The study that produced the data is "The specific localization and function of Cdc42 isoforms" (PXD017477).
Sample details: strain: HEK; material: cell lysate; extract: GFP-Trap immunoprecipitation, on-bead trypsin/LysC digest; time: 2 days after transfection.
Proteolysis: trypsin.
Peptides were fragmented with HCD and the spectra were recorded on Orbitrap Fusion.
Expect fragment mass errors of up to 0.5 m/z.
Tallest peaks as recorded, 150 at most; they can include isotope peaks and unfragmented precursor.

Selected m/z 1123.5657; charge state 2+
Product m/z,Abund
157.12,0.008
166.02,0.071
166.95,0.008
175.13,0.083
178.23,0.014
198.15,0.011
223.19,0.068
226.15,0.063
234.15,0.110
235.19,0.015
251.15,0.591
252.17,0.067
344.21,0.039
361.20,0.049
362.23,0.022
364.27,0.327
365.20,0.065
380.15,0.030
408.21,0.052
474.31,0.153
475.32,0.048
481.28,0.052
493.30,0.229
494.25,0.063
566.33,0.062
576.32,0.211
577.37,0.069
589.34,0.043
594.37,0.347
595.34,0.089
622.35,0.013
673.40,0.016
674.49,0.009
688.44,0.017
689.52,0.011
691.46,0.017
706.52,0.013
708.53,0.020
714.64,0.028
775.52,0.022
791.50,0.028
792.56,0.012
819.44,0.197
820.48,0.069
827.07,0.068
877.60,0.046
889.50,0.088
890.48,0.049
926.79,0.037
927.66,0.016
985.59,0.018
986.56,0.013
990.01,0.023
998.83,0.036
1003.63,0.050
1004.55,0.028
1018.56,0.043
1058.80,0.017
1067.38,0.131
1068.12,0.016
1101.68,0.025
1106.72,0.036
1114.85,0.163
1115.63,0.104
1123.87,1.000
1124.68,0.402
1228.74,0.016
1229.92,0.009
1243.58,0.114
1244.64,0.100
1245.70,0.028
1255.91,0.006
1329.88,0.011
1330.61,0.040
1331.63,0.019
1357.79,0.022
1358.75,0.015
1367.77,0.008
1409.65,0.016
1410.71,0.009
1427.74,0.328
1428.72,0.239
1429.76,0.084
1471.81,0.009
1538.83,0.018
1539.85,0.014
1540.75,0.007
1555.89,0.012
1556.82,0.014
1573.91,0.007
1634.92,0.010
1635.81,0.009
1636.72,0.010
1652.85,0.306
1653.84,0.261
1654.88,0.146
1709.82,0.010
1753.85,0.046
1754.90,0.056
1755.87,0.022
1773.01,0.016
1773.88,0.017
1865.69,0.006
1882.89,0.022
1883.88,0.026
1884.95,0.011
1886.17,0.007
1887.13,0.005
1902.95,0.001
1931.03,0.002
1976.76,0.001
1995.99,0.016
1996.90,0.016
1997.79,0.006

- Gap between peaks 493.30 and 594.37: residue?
  Delta = 101.07; match: threonine (T) (residue mass 101.05).

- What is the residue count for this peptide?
  Residues: 20.

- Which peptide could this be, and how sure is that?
  LHLETPQPSPQEGGSVDIWR
P(correct): 0.99

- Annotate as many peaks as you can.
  [(175.13, "y1 +R"), (361.20, "y2 +W"), (474.31, "y3 +I"), (589.34, "y4 +D"), (688.44, "y5 +V"), (775.52, "y6 +S"), (889.50, "y8 +GG"), (1018.56, "y9 +E"), (1243.58, "y11 +PQ"), (622.35, "y11 2+"), (1330.61, "y12 +S"), (1427.74, "y13 +P"), (1652.85, "y15 +PQ"), (827.07, "y15 2+"), (1753.85, "y16 +T"), (877.60, "y16 2+"), (1882.89, "y17 +E"), (1995.99, "y18 +L"), (1067.38, "y19 2+ +H"), (251.15, "b2 +LH"), (364.27, "b3 +L"), (493.30, "b4 +E"), (594.37, "b5 +T"), (691.46, "b6 +P"), (819.44, "b7 +Q"), (1003.63, "b9 +PS"), (1228.74, "b11 +PQ"), (1357.79, "b12 +E"), (1471.81, "b14 +GG"), (1773.01, "b17 +SVD"), (157.12, "y1-H2O"), (344.21, "y2-NH3"), (1409.65, "y13-H2O"), (1538.83, "y14-NH3"), (234.15, "b2-NH3"), (576.32, "b5-H2O"), (673.40, "b6-H2O"), (985.59, "b9-H2O"), (1754.90, "b17-H2O"), (223.19, "a2"), (566.33, "a5"), (791.50, "a7"), (1114.85, "prec-H2O 2+"), (365.20, "b3 13C"), (494.25, "b4 13C"), (577.37, "b5-H2O 13C"), (595.34, "b5 13C"), (674.49, "b6-H2O 13C"), (820.48, "b7 13C"), (890.48, "y8 13C"), (1004.55, "b9 13C"), (1229.92, "b11 13C"), (1244.64, "y11 13C"), (1331.63, "y12 13C"), (1358.75, "b12 13C"), (1428.72, "y13 13C"), (1539.85, "y14-NH3 13C"), (1653.84, "y15 13C"), (1773.88, "b17 13C"), (1883.88, "y17 13C"), (1996.90, "y18 13C")]

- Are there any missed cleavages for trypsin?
  It has none.